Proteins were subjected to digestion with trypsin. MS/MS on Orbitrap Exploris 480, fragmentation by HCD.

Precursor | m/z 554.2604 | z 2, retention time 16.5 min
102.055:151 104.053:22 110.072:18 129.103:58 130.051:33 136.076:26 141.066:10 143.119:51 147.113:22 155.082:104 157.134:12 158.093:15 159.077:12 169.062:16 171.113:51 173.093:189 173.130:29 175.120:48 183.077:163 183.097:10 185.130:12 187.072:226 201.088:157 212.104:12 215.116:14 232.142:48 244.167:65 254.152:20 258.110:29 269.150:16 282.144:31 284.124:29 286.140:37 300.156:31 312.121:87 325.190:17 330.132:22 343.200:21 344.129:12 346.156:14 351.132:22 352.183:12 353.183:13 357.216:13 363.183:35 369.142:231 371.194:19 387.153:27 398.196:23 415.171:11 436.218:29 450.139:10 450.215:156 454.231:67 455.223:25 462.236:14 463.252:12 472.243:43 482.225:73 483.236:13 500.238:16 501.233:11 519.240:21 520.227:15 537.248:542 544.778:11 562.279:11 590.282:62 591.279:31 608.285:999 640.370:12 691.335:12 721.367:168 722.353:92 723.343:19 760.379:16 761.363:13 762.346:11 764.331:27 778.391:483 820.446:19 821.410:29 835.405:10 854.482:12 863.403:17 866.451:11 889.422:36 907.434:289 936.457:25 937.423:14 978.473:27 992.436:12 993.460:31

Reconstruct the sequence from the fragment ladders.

With m/z 554.2604 and charge 2+, the precursor has a neutral mass of 1106.506 Da.

Starting from water plus a proton (19.018), the y series reads from the C-terminus:
y1 175.120: +156.102 = R
y2 232.142: +57.022 = G
y3 363.183: +131.041 = M
y4 450.215: +87.032 = S
y5 537.248: +87.033 = S
y6 608.285: +71.037 = A
y7 721.367: +113.082 = L/I
y8 778.391: +57.024 = G
y9 907.434: +129.043 = E
y10 978.473: +71.039 = A
Remaining mass between the last y ion and MH+: 129.04 = E

b series, N-terminal end first, starting from the mass of a proton (1.007):
b2 201.088: +200.081 = a gap that could be A + E, or C + P
b3 330.132: +129.044 = E
b4 387.153: +57.021 = G
b5 500.238: +113.085 = L/I

EAEGLASSMGR is the matched peptide, and its calculated mass is 1106.503 Da. Caveat: nothing in these steps tells L from I.

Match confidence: 0.99
Peaks accounted for: 102.055 (a1), 104.053 (immonium M), 141.066 (internal AS-H2O), 143.119 (internal GL-CO), 157.134 (internal LA-CO), 158.093 (y1-NH3), 159.077 (internal AS), 169.062 (internal EG-H2O), 171.113 (internal GL), 173.093 (a2), 175.120 (y1), 183.077 (b2-H2O), 185.130 (internal LA), 187.072 (internal EG), 201.088 (b2), 215.116 (y2-NH3), 232.142 (y2), 258.110 (internal AEG), 282.144 (internal EGL-H2O), 300.156 (internal EGL), 312.121 (b3-H2O), 330.132 (b3), 346.156 (y3-NH3), 352.183 (y7-H2O²⁺), 363.183 (y3), 369.142 (b4-H2O), 371.194 (internal AEGL), 387.153 (b4), 450.215 (y4), 472.243 (a5), 482.225 (b5-H2O), 500.238 (b5), 519.240 (y5-H2O), 537.248 (y5), 608.285 (y6), 721.367 (y7), 760.379 (y8-H2O), 761.363 (y8-NH3), 778.391 (y8), 889.422 (y9-H2O), 907.434 (y9), 978.473 (y10)